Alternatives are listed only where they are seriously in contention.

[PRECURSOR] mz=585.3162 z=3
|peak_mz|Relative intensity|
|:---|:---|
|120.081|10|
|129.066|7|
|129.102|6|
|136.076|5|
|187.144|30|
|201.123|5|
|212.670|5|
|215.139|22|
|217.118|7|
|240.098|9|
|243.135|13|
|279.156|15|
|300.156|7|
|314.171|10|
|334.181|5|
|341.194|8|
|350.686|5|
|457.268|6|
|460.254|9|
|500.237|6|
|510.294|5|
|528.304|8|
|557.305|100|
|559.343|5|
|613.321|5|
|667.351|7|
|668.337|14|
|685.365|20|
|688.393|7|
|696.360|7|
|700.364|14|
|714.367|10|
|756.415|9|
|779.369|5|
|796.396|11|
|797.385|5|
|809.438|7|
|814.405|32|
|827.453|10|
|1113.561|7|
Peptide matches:
* TLLEAIDAIEQPSRPT (almost certain, 99%)
Modified residues: none
Molecular formula: C76H128N20O27
Monoisotopic mass: 1752.9258 Da
Error: +0.6 ppm
Share of listed intensity explained: 77%
Bond coverage: 11 of 15
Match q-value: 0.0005
Protein: Elongation factor 1-alpha (TEF1, P02994)
Position in protein: 225-240
Residues whose order the peaks leave open: T1-L2, L3-E4, S13-R14, P15-T16
Ions assigned:
* 187.144 = a2
* 215.139 = b2
* 217.118 = y2
* 243.135 = int(LE)
* 279.156 = y5(2+)
* 300.156 = int(AID)
* 314.171 = int(LEA)
* 334.181 = y6-H2O(2+)
* 341.194 = int(PSR)
* 457.268 = b4
* 460.254 = y4
* 510.294 = b5-H2O
* 528.304 = b5
* 557.305 = y5
* 667.351 = y6-H2O
* 668.337 = y6-NH3
* 685.365 = y6
* 756.415 = b7
* 796.396 = y7-H2O
* 797.385 = y7-NH3
* 809.438 = b8-H2O
* 814.405 = y7
* 827.453 = b8
* 1113.561 = y10

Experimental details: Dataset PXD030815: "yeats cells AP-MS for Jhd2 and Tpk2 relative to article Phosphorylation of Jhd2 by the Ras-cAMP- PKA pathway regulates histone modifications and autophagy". Organism(s): Saccharomyces cerevisiae. Recorded for this sample: material: affinity-purified protein complexes from cell lysate; medium: YPD rich medium; time: grown to OD600 1.0; extract: anti-FLAG or IgG bead affinity purification, on-bead trypsin digest. The enzyme used for digestion was trypsin. Acquired on Q Exactive HF with HCD.